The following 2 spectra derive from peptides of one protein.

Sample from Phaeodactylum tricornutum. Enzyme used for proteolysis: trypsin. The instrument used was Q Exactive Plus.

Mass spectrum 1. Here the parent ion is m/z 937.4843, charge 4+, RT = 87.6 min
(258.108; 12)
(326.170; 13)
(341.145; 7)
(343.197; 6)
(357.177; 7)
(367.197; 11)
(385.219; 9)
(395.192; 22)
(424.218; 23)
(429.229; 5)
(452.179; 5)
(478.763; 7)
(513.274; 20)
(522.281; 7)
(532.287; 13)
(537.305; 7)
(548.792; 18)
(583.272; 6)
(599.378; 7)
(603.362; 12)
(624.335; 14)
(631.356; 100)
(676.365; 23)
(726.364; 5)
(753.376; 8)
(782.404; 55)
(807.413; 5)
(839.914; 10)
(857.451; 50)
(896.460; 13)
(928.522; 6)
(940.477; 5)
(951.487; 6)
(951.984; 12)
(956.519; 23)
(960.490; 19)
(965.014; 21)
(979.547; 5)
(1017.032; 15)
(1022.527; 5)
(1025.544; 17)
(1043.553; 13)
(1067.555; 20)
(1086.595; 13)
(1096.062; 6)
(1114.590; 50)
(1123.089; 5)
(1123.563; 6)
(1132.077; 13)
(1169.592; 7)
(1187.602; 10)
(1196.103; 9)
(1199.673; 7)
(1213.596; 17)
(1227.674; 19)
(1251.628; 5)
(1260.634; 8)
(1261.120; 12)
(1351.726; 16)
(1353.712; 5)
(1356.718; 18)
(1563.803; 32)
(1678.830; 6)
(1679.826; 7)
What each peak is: 258.108 is int. EQ | 326.170 is int. VPE | 343.197 is int. TIQ | 357.177 is int. QID | 367.197 is y3 | 385.219 is b3 | 424.218 is y4 | 429.229 is b7²⁺ | 478.763 is b8²⁺ | 513.274 is b9-H2O²⁺ | 522.281 is b9²⁺ | 532.287 is b4 | 537.305 is y5 | 548.792 is b10-H2O²⁺ | 603.362 is a5 | 624.335 is y6 | 631.356 is b5 | 676.365 is y12²⁺ | 753.376 is y7 | 782.404 is y14²⁺ | 807.413 is b14²⁺ | 839.914 is y15²⁺ | 857.451 is b7 | 896.460 is y16²⁺ | 928.522 is a8 | 951.487 is y17-H2O²⁺ | 951.984 is y17-NH3²⁺ | 956.519 is b8 | 960.490 is y17²⁺ | 979.547 is y9 | 1017.032 is y18²⁺ | 1025.544 is b9-H2O | 1043.553 is b9 | 1067.555 is y19²⁺ | 1086.595 is a10 | 1114.590 is b10 | 1123.563 is y20-NH3²⁺ | 1132.077 is y20²⁺ | 1187.602 is y21-NH3²⁺ | 1196.103 is y21²⁺ | 1199.673 is a11 | 1227.674 is b11 | 1251.628 is y22-H2O²⁺ | 1260.634 is y22²⁺ | 1351.726 is y12 | 1356.718 is b12 | 1563.803 is y14 | 1678.830 is y15 | 1679.826 is y15 iso1
Plausible peptides: {"RLDFVPEVSALEQETIQIDPDTRDLLESLGYGK": 0.99}

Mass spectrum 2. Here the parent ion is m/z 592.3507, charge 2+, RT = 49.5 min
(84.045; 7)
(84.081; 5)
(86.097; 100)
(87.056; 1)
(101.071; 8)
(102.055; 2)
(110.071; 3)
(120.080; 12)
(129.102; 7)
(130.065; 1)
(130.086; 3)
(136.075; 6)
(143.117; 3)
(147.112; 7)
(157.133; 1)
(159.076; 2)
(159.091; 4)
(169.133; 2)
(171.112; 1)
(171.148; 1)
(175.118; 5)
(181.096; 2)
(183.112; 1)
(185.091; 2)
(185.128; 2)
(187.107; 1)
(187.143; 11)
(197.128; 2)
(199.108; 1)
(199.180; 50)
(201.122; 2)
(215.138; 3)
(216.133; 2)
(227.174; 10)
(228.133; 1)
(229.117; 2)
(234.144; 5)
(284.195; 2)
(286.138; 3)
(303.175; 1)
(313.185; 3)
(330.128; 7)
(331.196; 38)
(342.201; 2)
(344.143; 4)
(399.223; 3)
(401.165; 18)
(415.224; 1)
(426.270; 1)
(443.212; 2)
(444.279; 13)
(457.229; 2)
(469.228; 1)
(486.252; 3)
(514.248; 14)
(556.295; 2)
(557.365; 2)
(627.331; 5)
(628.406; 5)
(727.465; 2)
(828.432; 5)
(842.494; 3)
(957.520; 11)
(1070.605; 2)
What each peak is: 84.081 is immonium K-NH3 | 86.097 is immonium L/I | 129.102 is y1-H2O | 130.086 is y1-NH3 | 143.117 is int. VA-CO | 147.112 is y1 | 157.133 is int. AI-CO | 171.112 is int. VA | 185.091 is int. PS | 185.128 is int. AI | 199.180 is a2 | 201.122 is int. ID-CO | 216.133 is y2-H2O | 227.174 is b2 | 229.117 is int. ID | 234.144 is y2 | 284.195 is int. VAI | 286.138 is int. DVA | 313.185 is y3-H2O | 330.128 is int. DDV | 331.196 is y3 | 342.201 is b3 | 344.143 is int. IDD | 399.223 is int. DVAI | 401.165 is int. DDVA | 426.270 is y4-H2O | 443.212 is int. IDDV | 444.279 is y4 | 457.229 is b4 | 556.295 is b5 | 557.365 is y5 | 627.331 is b6 | 727.465 is y7 | 842.494 is y8 | 957.520 is y9 | 1070.605 is y10
Plausible peptides: {"IIDDVAILPSK": 0.99}

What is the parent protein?
40S ribosomal protein S17 (PTTT1_LOCUS51607, A0A8J9X8E5).

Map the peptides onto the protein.
IIDDVAILPSK (32-42), RLDFVPEVSALEQETIQIDPDTRDLLESLGYGK (79-111).

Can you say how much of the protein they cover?
In residues: 44 of 124, or 35%.